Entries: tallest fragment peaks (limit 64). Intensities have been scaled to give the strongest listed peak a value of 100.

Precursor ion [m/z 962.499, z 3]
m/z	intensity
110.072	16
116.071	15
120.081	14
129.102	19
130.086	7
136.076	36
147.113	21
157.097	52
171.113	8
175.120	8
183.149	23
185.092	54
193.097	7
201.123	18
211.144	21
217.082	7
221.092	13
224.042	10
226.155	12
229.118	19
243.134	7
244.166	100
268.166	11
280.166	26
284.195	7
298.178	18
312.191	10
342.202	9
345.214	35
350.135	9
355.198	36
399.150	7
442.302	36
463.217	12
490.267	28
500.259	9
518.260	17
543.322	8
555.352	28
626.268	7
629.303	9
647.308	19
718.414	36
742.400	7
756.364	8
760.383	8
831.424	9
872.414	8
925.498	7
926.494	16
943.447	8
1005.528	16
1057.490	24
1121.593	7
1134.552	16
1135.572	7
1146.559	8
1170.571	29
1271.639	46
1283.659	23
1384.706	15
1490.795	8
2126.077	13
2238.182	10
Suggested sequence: SPLGYELAVTDIE(+14.02)VIHEATDYPITPK 70%; alternatively SPLGYELAVTD(+14.02)IEVIHEATDYPITPK 15%
Positional isomers that this scan does not fully resolve.
Measured neutral mass: 2884.475 Da
Fragment ions (top candidate): immonium H at 110.07; y(1)-H2O at 129.10; y(1)-NH3 at 130.09; immonium Y at 136.08; y(1) at 147.11; a(2) at 157.10; internal LG at 171.11; internal PL-CO at 183.15; b(2) at 185.09; internal GY-CO at 193.10; internal VT at 201.12; internal PL at 211.14; internal TD at 217.08; internal GY at 221.09; y(2)-H2O at 226.16; internal DI at 229.12; internal EL at 243.13; y(2) at 244.17; internal PLG at 268.17; b(3)-H2O at 280.17; internal LAV at 284.20; b(3) at 298.18; internal PIT at 312.19; y(3) at 345.21; internal GYE at 350.14; b(4) at 355.20; internal LGYE at 463.22; a(5) at 490.27; b(5)-H2O at 500.26; b(5) at 518.26; y(5) at 555.35; b(6)-H2O at 629.30; b(6) at 647.31; y(6) at 718.41; y(13)²⁺ at 742.40; b(7) at 760.38; b(8) at 831.42; y(9) at 1005.53; y(10) at 1134.55; b(11) at 1146.56; y(11) at 1271.64; y(12) at 1384.71; y(19) at 2126.08

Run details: Sample source (organism): Bacillus subtilis subsp. subtilis str. 168. Experimental condition: strain: 168. The digest was prepared with trypsin. Instrument of acquisition: Q Exactive.